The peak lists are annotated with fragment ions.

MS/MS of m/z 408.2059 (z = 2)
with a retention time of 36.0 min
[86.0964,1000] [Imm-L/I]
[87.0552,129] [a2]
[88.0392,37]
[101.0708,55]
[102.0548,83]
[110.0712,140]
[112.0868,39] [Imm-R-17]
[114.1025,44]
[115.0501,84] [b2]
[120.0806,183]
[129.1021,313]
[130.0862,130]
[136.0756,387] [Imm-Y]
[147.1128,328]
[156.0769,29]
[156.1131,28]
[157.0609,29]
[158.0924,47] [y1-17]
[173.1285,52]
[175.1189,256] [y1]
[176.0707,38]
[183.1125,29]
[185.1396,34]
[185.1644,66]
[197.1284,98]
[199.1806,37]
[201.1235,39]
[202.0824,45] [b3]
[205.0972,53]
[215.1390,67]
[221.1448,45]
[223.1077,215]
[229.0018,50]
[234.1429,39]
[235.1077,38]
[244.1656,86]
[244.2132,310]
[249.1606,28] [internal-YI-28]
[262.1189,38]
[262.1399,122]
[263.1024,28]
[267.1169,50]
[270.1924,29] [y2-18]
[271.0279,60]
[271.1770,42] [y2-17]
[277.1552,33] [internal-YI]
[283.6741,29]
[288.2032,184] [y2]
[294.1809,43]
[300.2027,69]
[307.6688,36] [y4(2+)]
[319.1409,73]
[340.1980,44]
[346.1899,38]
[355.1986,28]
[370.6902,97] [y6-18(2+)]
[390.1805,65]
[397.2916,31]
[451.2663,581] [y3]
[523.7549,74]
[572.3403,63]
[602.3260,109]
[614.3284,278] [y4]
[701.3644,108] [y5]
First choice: GGSYYIR
P(correct): 0.99
Alternatives: -
PTMs: none
Molecular formula: C37H54N10O11
Theoretical neutral mass: 814.3974 Da
Precursor mass error: -0.1 ppm
Share of listed intensity explained: 48%
Bond coverage: 5 of 6
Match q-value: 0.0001
Precursor neutral mass: 814.397 Da
Residues the ladder does not order: none

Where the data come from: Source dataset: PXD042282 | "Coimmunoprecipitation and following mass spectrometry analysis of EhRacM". The sample comes from Entamoeba histolytica HM-1:IMSS. Sample conditions: strain: HM-1:IMSS; material: trophozoites; genotype: HA-EhRacM overexpression; treatment: DSP crosslinking; medium: BIS medium; extract: anti-HA co-immunoprecipitation eluate. The enzyme used for digestion was trypsin. The instrument was Orbitrap Fusion Lumos.